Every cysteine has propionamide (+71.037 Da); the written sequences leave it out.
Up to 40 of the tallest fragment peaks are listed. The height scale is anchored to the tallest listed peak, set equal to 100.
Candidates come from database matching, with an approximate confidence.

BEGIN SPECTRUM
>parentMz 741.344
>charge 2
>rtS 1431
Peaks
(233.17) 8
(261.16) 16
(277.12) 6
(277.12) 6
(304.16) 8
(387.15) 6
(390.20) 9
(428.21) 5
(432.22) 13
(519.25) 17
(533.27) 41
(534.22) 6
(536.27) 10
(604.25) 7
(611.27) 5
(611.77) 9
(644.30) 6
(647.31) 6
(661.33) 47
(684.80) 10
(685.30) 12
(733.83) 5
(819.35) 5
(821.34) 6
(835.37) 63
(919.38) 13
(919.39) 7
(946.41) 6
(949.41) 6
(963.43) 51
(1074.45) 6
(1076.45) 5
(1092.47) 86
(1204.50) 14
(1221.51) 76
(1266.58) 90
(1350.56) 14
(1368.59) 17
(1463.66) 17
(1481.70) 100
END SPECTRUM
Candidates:
1. IFEEQCQTQER, probability 99%
Modified residues: only the fixed ones
Chemical formula: C61H96N18O23S
Share of listed intensity explained: 66%
Protein match: Phosphatidylinositol 3-kinase regulatory subunit alpha (PIK3R1, P27986)
Organism: Homo sapiens
Fragment assignments: 304.16 -> y2, 432.22 -> y3, 533.27 -> y4, 661.33 -> y5, 835.37 -> y6, 963.43 -> y7, 1092.47 -> y8, 1221.51 -> y9, 611.27 -> y9²⁺, 1368.59 -> y10, 684.80 -> y10²⁺, 261.16 -> b2, 390.20 -> b3, 519.25 -> b4, 647.31 -> b5, 821.34 -> b6, 949.41 -> b7, 644.30 -> y5-NH3, 946.41 -> y7-NH3, 1074.45 -> y8-H2O, 1204.50 -> y9-NH3, 1350.56 -> y10-H2O, 233.17 -> a2, 387.15 -> int EEQ, 534.22 -> int FEEQ, 685.30 -> y10²⁺+i

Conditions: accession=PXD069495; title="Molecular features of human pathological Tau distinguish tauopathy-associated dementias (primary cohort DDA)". The analysed material came from Homo sapiens. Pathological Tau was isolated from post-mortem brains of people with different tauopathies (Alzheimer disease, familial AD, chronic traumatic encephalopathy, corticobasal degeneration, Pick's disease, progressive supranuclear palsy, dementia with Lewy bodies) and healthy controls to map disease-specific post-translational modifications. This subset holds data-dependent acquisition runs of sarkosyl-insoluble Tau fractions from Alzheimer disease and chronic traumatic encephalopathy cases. Experimental condition: material: cerebral cortex; clinical group: chronic traumatic encephalopathy; extract: sarkosyl-insoluble fraction. Cleaved with trypsin. Mass spectrometer: timsTOF Pro.